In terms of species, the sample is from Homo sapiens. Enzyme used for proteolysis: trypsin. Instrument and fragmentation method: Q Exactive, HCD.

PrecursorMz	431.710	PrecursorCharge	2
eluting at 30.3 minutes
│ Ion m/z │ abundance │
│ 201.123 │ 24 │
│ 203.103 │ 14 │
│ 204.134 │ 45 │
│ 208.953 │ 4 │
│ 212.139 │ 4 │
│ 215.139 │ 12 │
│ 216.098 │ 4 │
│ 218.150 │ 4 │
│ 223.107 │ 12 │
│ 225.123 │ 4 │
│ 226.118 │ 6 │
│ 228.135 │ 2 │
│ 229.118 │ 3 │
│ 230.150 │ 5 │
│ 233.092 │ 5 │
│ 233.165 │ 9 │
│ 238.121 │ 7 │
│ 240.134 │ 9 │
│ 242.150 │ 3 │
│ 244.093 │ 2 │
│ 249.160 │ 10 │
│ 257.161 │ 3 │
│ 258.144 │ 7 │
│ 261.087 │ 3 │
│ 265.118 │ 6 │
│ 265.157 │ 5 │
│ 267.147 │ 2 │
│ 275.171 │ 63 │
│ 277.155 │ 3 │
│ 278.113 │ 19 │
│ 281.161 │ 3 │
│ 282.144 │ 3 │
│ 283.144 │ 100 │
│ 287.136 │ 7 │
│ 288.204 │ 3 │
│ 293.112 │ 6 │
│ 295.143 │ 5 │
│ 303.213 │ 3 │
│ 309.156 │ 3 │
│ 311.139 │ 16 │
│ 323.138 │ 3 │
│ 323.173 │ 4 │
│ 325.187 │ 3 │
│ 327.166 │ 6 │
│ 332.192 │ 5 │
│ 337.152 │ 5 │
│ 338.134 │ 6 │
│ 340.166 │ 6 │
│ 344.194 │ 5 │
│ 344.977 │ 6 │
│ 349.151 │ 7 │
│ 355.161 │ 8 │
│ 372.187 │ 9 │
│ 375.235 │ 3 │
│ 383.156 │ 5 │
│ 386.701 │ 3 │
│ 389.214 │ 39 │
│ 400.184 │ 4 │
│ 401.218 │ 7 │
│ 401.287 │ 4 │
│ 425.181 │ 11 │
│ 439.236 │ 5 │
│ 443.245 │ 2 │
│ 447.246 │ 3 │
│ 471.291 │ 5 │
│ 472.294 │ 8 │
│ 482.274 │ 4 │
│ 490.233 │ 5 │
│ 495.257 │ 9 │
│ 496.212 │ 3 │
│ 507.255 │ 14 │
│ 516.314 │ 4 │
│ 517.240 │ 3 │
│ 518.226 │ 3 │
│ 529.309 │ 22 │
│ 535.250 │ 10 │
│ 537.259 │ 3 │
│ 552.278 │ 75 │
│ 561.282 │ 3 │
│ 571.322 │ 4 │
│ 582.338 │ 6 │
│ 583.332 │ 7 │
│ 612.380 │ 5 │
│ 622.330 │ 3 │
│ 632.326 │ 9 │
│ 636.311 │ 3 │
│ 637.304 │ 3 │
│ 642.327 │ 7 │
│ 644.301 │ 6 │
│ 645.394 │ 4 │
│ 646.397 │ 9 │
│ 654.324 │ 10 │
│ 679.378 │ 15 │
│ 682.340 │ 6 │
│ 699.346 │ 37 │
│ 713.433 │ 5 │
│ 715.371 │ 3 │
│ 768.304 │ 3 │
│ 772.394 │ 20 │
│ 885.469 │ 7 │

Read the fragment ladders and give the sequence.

Precursor (2+) at m/z 431.710: neutral mass 861.405 Da.

The y series goes from the C-terminus, and its starting value is water plus a proton (19.018):
y2 275.171: +256.153 = perhaps K + Q (order unknown)
y3 332.192: +57.021 = G
y4 495.257: +163.065 = Y
y5 552.278: +57.021 = G
y6 699.346: +147.068 = F
From the last y ion to the intact peptide (MH+): 163.07 = Y

Result: YFGYG[256.153 Da], incomplete where a mass is shown.

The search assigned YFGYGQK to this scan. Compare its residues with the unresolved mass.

- QK: calculated 256.154, observed 256.153
The whole peptide comes to 861.402 Da, against 861.405 measured.

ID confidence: 0.98
Ion assignments: y2 at 275.171 | y3 at 332.192 | y4 at 495.257 | y5 at 552.278 | y6 at 699.346 | b2 at 311.139 | y2-H2O at 257.161 | y2-NH3 at 258.144 | y5-NH3 at 535.250 | a2 at 283.144 | a3 at 340.166 | int GYG at 278.113 | int YGQ at 349.151 | int FGYG at 425.181